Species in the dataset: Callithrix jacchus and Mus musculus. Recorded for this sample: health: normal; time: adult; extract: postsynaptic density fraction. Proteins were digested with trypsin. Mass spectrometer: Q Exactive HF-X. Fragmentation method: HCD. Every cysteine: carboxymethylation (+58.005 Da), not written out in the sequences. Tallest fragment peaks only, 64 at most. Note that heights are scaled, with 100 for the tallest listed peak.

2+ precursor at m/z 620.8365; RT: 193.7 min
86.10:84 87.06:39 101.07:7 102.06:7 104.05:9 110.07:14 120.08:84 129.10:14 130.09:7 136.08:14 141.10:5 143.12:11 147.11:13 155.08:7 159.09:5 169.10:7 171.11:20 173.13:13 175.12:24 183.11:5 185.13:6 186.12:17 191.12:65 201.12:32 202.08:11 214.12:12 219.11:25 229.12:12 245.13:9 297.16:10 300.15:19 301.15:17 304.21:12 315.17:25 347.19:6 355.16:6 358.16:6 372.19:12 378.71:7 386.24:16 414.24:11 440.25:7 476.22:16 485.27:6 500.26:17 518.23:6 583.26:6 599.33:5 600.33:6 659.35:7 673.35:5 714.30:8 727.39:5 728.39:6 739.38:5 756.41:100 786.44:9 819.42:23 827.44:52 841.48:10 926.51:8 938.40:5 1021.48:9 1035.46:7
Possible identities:
1) LSNVAPPCILR, probability 0.90
Mods: only the fixed ones
Chemical formula: C54H93N15O16S
Monoisotopic mass: 1239.6645 Da
Precursor error: -4.9 ppm
Explained intensity: 45%
Order not fixed by the main ion series: L1-S2, P7-L10
Marked peaks: 175.12 (y1), 659.35 (y5), 756.41 (y6), 378.71 (y6++), 827.44 (y7), 926.51 (y8), 201.12 (b2), 315.17 (b3), 414.24 (b4), 485.27 (b5), 739.38 (y6-NH3), 183.11 (b2-H2O), 297.16 (b3-H2O), 173.13 (a2), 386.24 (a4), 301.15 (internal SNV), 372.19 (internal SNVA), 86.10 (immonium L/I), 87.06 (immonium N)
Probably co-isolated: GGHMSLMLPGYNQPACK, charge 3, m/z 621.28; its peaks: 147.11 (y1), 583.26 (b6), 714.30 (b7), 938.40 (y8), 1035.46 (y9)